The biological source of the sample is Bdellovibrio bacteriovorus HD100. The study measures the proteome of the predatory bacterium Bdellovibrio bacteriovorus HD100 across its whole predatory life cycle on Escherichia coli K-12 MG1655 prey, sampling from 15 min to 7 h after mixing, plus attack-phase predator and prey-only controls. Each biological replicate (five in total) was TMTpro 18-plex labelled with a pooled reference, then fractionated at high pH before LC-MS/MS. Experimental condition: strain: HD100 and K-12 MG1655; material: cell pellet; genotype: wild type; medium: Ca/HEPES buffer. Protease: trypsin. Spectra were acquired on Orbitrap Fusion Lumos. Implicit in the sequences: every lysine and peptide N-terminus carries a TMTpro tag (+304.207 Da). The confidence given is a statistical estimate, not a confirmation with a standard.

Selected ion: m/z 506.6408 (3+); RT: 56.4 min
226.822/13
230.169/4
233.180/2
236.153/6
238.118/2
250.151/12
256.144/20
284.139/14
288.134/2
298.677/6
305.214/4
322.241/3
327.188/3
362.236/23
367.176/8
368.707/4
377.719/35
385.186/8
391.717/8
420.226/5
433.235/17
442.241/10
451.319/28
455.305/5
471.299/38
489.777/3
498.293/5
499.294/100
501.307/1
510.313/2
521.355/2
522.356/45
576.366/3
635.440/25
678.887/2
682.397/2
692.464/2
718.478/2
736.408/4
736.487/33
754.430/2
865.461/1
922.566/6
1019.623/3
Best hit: GHPWTLAK
Posterior probability: 99%
Other contenders: none in contention
Elemental formula: C59[13C]14H114N14[15N]4O16
Species: Bdellovibrio bacteriovorus
Order not shown by the fragments: none
Identified fragments: 250.151 = b2++, 256.144 = internal PW-CO, 284.139 = internal PW, 288.134 = internal WT, 298.677 = b3++, 305.214 = cleaved tag, 362.236 = b1, 367.176 = internal PWT-H2O, 385.186 = internal PWT, 391.717 = b4++, 433.235 = b5-H2O++, 442.241 = b5++, 451.319 = y1, 471.299 = a2, 489.777 = b6-H2O++, 499.294 = b2, 501.307 = y6-H2O++, 510.313 = y6++, 522.356 = y2, 635.440 = y3, 718.478 = y4-H2O, 736.487 = y4, 865.461 = b5-H2O, 922.566 = y5, 1019.623 = y6